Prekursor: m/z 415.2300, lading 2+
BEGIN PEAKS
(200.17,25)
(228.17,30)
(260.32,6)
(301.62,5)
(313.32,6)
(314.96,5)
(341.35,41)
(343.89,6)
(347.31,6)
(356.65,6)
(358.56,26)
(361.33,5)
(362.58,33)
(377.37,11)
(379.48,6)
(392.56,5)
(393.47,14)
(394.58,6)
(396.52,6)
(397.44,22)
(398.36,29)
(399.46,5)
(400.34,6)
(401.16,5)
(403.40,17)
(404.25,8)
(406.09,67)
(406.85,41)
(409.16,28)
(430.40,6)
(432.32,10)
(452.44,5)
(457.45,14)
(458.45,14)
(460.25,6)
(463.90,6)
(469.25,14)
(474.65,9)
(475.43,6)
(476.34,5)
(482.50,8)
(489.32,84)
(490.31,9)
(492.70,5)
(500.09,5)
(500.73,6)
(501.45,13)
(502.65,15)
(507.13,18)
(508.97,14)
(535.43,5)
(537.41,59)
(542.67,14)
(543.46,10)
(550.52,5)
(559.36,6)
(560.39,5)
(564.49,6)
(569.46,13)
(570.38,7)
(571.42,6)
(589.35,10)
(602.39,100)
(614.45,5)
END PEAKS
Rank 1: NLLGAEGR 95%
Modifications: none
Elemental formula: C34H60N12O12
Monoisotopic mass: 828.4454 Da
Precursor mass error: +0.1 ppm
Measured neutral mass: 828.445 Da
Peak assignments:
ion	m/z
y6	602.39
y5	489.32
precursor-H2O(2+)	406.09
b3	341.35
b2	228.17
b4	398.36
a2	200.17
b5	469.25
y4	432.32
y5 isotope	490.31
a3	313.32
b4 isotope	399.46
y3	361.33

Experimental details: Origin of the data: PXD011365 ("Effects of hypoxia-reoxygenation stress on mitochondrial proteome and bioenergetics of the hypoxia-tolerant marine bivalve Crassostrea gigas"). Source species: Magallana gigas. Sample conditions: material: gill mitochondria; extract: phosphoprotein-enriched mitochondrial proteins. The enzyme used for digestion was trypsin. The fragment scans are low resolution (about ±0.5 m/z).